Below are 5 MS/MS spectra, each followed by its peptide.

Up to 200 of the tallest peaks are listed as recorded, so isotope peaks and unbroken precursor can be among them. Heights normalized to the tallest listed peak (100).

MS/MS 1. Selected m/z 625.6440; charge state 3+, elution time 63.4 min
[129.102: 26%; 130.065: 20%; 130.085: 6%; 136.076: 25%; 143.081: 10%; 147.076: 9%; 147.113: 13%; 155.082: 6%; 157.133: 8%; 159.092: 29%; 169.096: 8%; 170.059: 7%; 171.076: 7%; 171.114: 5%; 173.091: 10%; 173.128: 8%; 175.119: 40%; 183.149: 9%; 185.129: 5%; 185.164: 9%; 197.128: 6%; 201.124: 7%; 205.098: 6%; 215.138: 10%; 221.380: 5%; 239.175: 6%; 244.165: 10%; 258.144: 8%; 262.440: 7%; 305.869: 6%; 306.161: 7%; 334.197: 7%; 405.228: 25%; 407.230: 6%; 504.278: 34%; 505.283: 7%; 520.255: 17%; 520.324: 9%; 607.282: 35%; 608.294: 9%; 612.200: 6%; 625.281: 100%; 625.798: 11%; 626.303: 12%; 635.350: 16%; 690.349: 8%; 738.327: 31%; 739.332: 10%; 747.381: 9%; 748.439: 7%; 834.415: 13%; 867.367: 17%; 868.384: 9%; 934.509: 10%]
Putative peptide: IVGHLDLSTAEMSDVMR as its M+1 isotope, 0.99
Annotation: 175.119 y1 | 607.282 y5 | 504.278 b10^2 | 738.327 y6 | 405.228 y3 | 867.367 y7 | 520.255 y4 | 635.350 b6 | 739.332 y6 M+1 | 173.091 internal TA | 185.164 a2 | 520.324 b5 | 173.128 internal LS-CO | 748.439 b7 | 201.124 internal LS | 306.161 y2 | 155.082 internal TA-H2O

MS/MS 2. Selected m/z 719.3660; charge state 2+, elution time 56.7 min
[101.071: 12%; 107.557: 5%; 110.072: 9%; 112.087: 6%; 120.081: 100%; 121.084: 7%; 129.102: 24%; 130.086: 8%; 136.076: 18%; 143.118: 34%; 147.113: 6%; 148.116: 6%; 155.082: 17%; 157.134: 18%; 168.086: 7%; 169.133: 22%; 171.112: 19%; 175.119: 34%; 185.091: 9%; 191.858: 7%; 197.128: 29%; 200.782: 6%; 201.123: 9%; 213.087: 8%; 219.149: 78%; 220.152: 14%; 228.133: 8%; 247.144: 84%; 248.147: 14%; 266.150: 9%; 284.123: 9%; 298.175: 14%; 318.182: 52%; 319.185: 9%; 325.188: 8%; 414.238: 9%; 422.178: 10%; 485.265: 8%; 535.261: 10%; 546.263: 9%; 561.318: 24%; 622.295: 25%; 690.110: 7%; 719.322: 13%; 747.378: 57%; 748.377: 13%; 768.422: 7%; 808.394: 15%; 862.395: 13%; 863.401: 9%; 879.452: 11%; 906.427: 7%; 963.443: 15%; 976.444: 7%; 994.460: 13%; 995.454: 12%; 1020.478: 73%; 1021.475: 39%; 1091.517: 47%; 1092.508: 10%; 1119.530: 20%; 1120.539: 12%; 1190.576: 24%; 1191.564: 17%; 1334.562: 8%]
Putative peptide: FVAVGTDGEAMALR as its M+1 isotope, 0.99
Annotation: 120.081 F immonium | 247.144 b2 | 219.149 a2 | 1020.478 y10 | 747.378 b8 | 318.182 b3 | 1021.475 y10 M+1 | 143.118 internal VA-CO | 175.119 y1 | 561.318 y5 | 1190.576 y12 | 1119.530 y11 | 171.112 internal VA | 963.443 y9 | 248.147 b2 M+1 | 220.152 a2 M+1 | 862.395 y8 | 748.377 b8 M+1 | 1120.539 y11 M+1 | 863.401 y8 M+1 | 319.185 b3 M+1 | 228.133 internal AVG | 121.084 F immonium M+1 | 112.087 R-NH3 immonium

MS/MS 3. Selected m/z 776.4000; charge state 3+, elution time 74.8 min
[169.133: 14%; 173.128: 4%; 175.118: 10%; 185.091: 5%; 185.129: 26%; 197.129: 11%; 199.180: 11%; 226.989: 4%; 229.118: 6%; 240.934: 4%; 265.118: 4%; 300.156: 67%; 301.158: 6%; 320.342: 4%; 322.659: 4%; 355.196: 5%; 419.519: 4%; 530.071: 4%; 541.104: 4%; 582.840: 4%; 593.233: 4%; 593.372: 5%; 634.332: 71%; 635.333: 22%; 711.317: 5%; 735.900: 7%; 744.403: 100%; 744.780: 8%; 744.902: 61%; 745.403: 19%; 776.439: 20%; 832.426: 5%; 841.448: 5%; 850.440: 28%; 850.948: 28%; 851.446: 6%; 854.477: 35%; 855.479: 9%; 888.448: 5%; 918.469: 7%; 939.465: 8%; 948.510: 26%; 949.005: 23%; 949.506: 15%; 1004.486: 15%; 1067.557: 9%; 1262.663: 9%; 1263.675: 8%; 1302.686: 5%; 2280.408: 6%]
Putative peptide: ALDMPVPDPASITLRDPSQFR as its M+1 isotope, 0.90
Annotation: 744.403 y13^2 | 634.332 y5 | 300.156 b3 | 744.902 y13^2 M+1 | 850.440 y15^2 | 850.948 y15^2 M+1 | 948.510 y17^2 | 185.129 b2 | 949.005 y17^2 M+1 | 635.333 y5 M+1 | 745.403 y13^2 M+2 | 949.506 y17^2 M+2 | 169.133 internal PV-CO | 197.129 internal PV | 175.118 y1 | 229.118 internal LD | 851.446 y15^2 M+2 | 301.158 b3 M+1 | 1302.686 y11-NH3 | 185.091 internal PS

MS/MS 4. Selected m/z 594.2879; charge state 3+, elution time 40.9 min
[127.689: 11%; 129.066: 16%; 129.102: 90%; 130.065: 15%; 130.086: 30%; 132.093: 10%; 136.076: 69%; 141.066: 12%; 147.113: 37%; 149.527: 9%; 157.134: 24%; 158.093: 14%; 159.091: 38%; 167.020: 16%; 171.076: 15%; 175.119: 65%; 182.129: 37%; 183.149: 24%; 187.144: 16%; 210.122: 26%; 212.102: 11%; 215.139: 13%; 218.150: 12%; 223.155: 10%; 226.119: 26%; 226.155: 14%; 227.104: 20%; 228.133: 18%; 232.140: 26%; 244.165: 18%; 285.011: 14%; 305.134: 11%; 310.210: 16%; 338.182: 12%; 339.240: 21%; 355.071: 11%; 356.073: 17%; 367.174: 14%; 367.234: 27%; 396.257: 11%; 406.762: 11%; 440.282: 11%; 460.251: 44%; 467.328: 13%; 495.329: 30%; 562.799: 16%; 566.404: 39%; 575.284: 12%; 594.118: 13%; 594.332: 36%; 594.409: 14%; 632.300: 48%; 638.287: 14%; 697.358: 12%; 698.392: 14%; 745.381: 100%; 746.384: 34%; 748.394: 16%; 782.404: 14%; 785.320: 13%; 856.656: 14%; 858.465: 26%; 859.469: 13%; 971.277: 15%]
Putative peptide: ANHSEVM(+15.99)HIIGDVEGR as its M+1 isotope, 0.98
Annotation: 745.381 y7 | 175.119 y1 | 632.300 y6 | 460.251 y4 | 746.384 y7 M+1 | 232.140 y2 | 858.465 y8 | 158.093 a2 | 638.287 b6 | 859.469 y8 M+1 | 785.320 b7 | 575.284 y5 | 305.134 b3-H2O

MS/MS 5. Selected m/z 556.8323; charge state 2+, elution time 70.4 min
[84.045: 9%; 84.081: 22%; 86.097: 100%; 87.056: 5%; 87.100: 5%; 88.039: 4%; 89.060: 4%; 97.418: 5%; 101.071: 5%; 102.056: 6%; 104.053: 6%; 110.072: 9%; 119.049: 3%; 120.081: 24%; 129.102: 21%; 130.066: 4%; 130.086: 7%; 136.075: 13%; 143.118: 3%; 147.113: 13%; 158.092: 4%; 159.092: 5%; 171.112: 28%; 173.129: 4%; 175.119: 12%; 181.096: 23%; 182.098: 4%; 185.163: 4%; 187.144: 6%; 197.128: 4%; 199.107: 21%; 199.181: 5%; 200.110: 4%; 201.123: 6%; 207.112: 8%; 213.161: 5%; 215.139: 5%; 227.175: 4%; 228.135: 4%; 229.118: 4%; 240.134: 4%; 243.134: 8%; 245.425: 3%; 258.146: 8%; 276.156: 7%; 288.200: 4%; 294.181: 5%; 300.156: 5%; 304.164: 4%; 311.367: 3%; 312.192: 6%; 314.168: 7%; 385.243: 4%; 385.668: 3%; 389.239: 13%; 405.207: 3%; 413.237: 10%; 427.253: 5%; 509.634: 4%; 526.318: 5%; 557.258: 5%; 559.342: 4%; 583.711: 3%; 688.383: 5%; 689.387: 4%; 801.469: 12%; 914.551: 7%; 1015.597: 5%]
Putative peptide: PTILEAVLEK, 0.99
Annotation: 86.097 L/I immonium | 171.112 a2 | 181.096 b2-H2O | 84.081 K-NH3 immonium | 129.102 y1-H2O | 199.107 b2 | 389.239 y3 | 147.113 y1 | 801.469 y7 | 413.237 internal LEAV | 84.045 E-H2O immonium | 243.134 internal LE | 258.146 y2-H2O | 130.086 y1-NH3 | 314.168 internal LEA | 914.551 y8 | 276.156 y2 | 102.056 E immonium | 187.144 internal TI-CO | 312.192 b3 | 1015.597 y9 | 215.139 internal TI | 199.181 internal IL-CO | 294.181 b3-H2O | 213.161 internal VL | 87.100 L/I immonium M+1 | 427.253 internal ILEA | 688.383 y6 | 300.156 internal EAV | 227.175 internal IL | 185.163 internal VL-CO | 689.387 y6 M+1 | 197.128 internal TI-H2O | 559.342 y5 | 200.110 b2 M+1 | 182.098 b2-H2O M+1

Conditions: enzyme=trypsin. The fragmentation method was HCD, and the measurements were made on Q Exactive.